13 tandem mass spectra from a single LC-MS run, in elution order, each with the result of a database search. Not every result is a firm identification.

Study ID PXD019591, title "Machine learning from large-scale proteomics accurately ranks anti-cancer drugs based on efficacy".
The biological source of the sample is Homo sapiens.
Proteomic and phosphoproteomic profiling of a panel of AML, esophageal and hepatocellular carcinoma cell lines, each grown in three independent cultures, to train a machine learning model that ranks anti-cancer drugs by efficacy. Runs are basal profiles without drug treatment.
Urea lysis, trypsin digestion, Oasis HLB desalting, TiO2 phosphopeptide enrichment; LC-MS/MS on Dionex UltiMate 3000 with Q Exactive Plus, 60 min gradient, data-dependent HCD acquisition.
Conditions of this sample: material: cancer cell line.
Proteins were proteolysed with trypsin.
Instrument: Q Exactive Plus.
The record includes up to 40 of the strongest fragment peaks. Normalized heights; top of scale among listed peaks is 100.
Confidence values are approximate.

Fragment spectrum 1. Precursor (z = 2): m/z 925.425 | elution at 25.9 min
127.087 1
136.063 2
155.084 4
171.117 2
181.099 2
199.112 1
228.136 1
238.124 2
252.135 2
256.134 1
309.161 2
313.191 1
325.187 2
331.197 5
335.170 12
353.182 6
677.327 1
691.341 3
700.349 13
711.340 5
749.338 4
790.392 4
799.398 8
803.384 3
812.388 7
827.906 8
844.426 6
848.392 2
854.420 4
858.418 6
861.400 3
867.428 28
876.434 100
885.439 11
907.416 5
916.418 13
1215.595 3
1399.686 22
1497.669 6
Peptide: PGPTPSGTNVGSSGRS[+79.9663]PSK [65%]; PGPTPSGTNVGSS[+79.9663]GRSPSK [10%]; PGPTPSGTNVGS[+79.9663]SGRSPSK [10%]
Localization is not certain.
Precursor neutral mass: 1848.835 Da
Annotated peaks (top candidate): y3 (331.20), y15 (1497.67), y15(2+) (749.34), y17(2+) (848.39), b2 (155.08), b3 (252.14), b4 (353.18), y9-H3PO4 (844.43), y13-H3PO4 (1215.60), y15-H3PO4 (1399.69), y15-H3PO4(2+) (700.35), y17-H3PO4(2+) (799.40), y18-H3PO4(2+) (827.91), b4-H2O (335.17), b8-H2O (677.33), b16-H3PO4(2+) (711.34), b18-H3PO4(2+) (803.38), a2 (127.09), a4 (325.19), p-H3PO4(2+) (876.43), p-H2O(2+) (916.42)

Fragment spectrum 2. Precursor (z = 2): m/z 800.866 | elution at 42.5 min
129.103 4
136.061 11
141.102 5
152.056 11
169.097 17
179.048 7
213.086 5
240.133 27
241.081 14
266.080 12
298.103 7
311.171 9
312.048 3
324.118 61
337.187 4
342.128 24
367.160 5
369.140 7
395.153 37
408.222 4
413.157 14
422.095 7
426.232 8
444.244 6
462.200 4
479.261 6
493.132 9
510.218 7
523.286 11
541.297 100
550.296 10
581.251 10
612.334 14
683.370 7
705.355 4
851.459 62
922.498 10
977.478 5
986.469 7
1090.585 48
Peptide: [+42.0106]-S[+79.9663]ETAPAAPAAAPPAEK [95%]
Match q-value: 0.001 | Precursor neutral mass: 1599.717 Da
Annotated peaks: y4 (444.24), y5 (541.30), y6 (612.33), y7 (683.37), y9 (851.46), y9(2+) (426.23), y10 (922.50), y12 (1090.59), y1-H2O (129.10), y5-H2O (523.29), b2-H3PO4 (241.08), b3-H3PO4 (342.13), b3-H2O (422.10), b4-H2O (493.13), b5-H3PO4 (510.22), b6-H3PO4 (581.25), internal-AP-CO (141.10), internal-AP (169.10), internal-APA (240.13), internal-APAA (311.17), internal-PAAP (337.19), internal-PAAPA (408.22), internal-PAAPAA (479.26)

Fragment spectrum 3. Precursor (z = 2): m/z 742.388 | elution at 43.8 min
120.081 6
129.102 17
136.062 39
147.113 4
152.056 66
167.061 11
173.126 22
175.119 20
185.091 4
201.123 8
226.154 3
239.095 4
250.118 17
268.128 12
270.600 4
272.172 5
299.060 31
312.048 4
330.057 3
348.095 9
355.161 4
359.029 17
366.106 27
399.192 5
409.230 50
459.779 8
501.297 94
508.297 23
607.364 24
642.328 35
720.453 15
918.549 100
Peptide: TVPST[+79.9663]PTLVVPHR [95%]
Precursor neutral mass: 1482.761 Da
Annotated peaks: y1 (175.12), y3 (409.23), y4 (508.30), y5 (607.36), y6 (720.45), y8 (918.55), y8(2+) (459.78), y11(2+) (642.33), b2 (201.12), y9-H3PO4(2+) (501.30), a2 (173.13), internal-PS (185.09), internal-PST[+79.9663]-H2O (348.10), internal-PST[+79.9663] (366.11)

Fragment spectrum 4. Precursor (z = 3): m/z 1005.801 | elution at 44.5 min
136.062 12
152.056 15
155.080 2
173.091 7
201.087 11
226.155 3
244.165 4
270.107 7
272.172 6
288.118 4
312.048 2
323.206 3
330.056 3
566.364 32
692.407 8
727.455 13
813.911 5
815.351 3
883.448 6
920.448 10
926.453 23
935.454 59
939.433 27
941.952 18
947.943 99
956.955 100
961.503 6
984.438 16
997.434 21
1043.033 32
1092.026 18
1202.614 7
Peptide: AESSSGGGTVPSSAGILEQGPSPGDGS[+79.9663]PPKPK [85%]
Precursor neutral mass: 3014.381 Da
Annotated peaks: y2 (244.17), y5 (566.36), y22(2+) (1092.03), b2 (201.09), b3 (288.12), y2-H2O (226.16), y7-H3PO4 (692.41), y10-H3PO4 (961.50), y13-H3PO4 (1202.61), y19-NH3(2+) (947.94), y22-H3PO4(2+) (1043.03), b3-H2O (270.11), b10-H2O (815.35), a2 (173.09), internal-GP (155.08), internal-PPK (323.21)

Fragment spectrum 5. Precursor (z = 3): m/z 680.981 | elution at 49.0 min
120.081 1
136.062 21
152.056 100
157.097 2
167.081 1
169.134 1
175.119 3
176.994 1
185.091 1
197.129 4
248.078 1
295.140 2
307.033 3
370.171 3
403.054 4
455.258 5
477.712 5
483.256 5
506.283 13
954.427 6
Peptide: unidentified
Precursor neutral mass: 2039.921 Da

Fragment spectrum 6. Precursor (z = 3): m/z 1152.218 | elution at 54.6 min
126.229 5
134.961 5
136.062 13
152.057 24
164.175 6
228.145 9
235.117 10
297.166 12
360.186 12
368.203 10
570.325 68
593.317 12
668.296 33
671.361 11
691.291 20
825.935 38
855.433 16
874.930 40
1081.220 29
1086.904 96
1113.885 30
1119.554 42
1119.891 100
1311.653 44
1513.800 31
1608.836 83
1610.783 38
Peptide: RAS[+79.9663]AGPAPGPVVTAEGLHPSLPSPTGNSTPLGSS[+79.9663]K [50%]; RAS[+79.9663]AGPAPGPVVTAEGLHPSLPSPTGNSTPLGS[+79.9663]SK [40%]
Localization is not certain.
Precursor neutral mass: 3453.632 Da
Annotated peaks (top candidate): y6 (668.30), b2 (228.15), b7 (691.29), b18(2+) (874.93), y4-H3PO4 (360.19), y6-H3PO4 (570.33), y7-H3PO4 (671.36), y14-H3PO4 (1311.65), y17-H3PO4 (1608.84), b3-H3PO4 (297.17), b4-H3PO4 (368.20), b7-H3PO4 (593.32), b17-H3PO4 (1513.80), b18-H3PO4(2+) (825.94), p-H3PO4(3+) (1119.55), internal-HP (235.12), p-H3PO4(3+) M+1 (1119.89)

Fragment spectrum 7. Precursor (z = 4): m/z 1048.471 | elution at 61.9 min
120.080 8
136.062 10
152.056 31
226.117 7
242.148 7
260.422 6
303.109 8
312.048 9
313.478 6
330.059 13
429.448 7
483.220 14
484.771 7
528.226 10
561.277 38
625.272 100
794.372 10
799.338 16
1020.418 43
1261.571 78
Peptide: unidentified
Precursor neutral mass: 4189.855 Da

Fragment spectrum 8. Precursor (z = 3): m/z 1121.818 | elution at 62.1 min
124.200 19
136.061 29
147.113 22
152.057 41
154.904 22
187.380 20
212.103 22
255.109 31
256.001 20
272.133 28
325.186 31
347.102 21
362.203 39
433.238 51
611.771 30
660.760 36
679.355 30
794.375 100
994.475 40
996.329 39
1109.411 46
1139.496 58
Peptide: DRPSES[+79.9663]DELQTIQEDSAATSESLDVM[+15.9949]ASQK [45%]; DRPS[+79.9663]ESDELQTIQEDSAATSESLDVM[+15.9949]ASQK [45%]
Localization is not certain.
Precursor neutral mass: 3362.432 Da
Annotated peaks (top candidate): y1 (147.11), y3 (362.20), y4 (433.24), y6 (679.36), y7 (794.38), y9 (994.48), b2 (272.13), b8 (996.33), b9 (1109.41), b2-NH3 (255.11), b10-H3PO4 (1139.50), b11-H2O(2+) (660.76)

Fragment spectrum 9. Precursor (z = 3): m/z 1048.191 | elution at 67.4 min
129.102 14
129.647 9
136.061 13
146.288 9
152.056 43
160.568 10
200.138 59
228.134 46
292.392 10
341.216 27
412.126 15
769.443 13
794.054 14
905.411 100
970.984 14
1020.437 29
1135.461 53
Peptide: NIILEEGKEILVGDVGQTVDDPY[+79.9663]ATFVK [55%]
Precursor neutral mass: 3141.551 Da
Annotated peaks: y7 (905.41), y8 (1020.44), y9 (1135.46), b2 (228.13), b3 (341.22), y1-H2O (129.10), a2 (200.14), internal-PY[+79.9663]A (412.13)

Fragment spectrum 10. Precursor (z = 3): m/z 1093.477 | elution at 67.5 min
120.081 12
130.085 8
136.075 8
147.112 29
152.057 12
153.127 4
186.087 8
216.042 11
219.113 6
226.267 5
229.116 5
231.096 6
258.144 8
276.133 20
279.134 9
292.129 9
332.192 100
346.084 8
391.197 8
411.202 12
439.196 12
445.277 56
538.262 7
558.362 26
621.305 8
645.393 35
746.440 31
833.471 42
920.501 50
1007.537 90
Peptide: FAGYVTS[+79.9663]IAATELEDDDDDYSSSTSLLGQK [45%]; FAGYVTSIAAT[+79.9663]ELEDDDDDYSSSTSLLGQK [25%]; FAGYVT[+79.9663]SIAATELEDDDDDYSSSTSLLGQK [15%]
Localization is not certain.
Precursor neutral mass: 3277.409 Da
Annotated peaks (top candidate): y1 (147.11), y3 (332.19), y4 (445.28), y5 (558.36), y6 (645.39), y7 (746.44), y8 (833.47), y9 (920.50), y10 (1007.54), b2 (219.11), b3 (276.13), b4 (439.20), b5 (538.26), y1-NH3 (130.09), y2-NH3 (258.14), b6-H2O (621.31), a4 (411.20), internal-GQ (186.09), internal-TE (231.10), internal-AGY (292.13), internal-AGYV (391.20), Imm-F (120.08), Imm-Y (136.08)

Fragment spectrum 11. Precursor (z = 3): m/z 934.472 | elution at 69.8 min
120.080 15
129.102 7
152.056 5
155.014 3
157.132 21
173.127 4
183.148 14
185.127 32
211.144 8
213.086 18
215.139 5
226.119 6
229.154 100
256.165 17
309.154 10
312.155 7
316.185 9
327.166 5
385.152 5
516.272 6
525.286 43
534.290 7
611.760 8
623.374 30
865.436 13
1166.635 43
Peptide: none found
Precursor neutral mass: 2800.394 Da

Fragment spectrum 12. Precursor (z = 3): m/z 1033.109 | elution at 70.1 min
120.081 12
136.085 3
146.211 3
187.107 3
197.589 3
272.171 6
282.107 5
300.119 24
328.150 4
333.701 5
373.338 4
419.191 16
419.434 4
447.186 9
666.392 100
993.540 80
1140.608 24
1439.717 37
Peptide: KTS[+79.9663]FDQDS[+79.9663]DVDIFPSDFPTEPPSLPR [30%]; KT[+79.9663]SFDQDS[+79.9663]DVDIFPSDFPTEPPSLPR [20%]; KT[+79.9663]S[+79.9663]FDQDSDVDIFPSDFPTEPPSLPR [15%]
Localization is not certain.
Precursor neutral mass: 3096.305 Da
Annotated peaks (top candidate): y2 (272.17), y6 (666.39), y6(2+) (333.70), y9 (993.54), y10 (1140.61), y13 (1439.72), internal-PSD-H2O (282.11), internal-PSD (300.12), internal-PTE (328.15), internal-FPSD (447.19), Imm-F (120.08)

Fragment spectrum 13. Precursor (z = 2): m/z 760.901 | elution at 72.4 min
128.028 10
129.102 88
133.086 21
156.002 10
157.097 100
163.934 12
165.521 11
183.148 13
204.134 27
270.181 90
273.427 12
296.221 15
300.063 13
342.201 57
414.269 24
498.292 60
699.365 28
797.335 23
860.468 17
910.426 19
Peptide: no reliable match
Precursor neutral mass: 1519.787 Da